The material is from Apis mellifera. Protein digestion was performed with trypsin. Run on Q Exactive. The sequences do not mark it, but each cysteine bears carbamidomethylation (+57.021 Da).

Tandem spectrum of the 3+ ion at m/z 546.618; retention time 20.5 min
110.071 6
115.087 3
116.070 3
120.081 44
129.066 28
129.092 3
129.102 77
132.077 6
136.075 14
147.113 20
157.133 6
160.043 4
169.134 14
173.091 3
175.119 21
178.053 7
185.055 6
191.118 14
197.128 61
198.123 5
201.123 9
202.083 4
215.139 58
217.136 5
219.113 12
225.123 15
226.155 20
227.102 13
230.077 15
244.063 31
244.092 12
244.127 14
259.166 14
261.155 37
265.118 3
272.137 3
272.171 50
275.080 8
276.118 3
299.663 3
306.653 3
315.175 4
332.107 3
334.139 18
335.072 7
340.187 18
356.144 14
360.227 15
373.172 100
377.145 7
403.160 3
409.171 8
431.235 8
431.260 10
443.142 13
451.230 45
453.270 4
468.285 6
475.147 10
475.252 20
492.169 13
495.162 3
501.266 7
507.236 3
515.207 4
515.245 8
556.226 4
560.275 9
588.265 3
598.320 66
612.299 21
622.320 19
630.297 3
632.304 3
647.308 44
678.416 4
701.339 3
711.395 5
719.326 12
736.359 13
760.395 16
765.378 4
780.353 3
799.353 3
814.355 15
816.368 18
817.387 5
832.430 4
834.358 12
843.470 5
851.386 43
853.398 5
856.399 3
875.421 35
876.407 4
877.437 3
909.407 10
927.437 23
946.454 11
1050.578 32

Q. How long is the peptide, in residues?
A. 15 residues long.

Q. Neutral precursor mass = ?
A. A neutral mass of 1636.832 Da follows from (m/z − 1.00728) × 3.

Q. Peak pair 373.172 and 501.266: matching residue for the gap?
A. Here the gap is 128.094, a match for lysine (K) with its residue mass of 128.095.

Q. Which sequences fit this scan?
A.
1. AGDESKPELLPKPQE (confident, 99%)

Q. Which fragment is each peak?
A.
y3 373.172
y5 598.320
y9 1050.578
b2 129.066
b9 927.437
internal PEL 340.187
b8 814.355
y3-NH3 356.144
b3 244.092
y4 501.266
y6 711.395
internal PELL 453.270
internal PELLPK 678.416
b6 588.265
y2 276.118
y5^2+ 299.663
internal DES 332.107

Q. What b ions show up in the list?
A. b2, b3, b6, b8 and b9.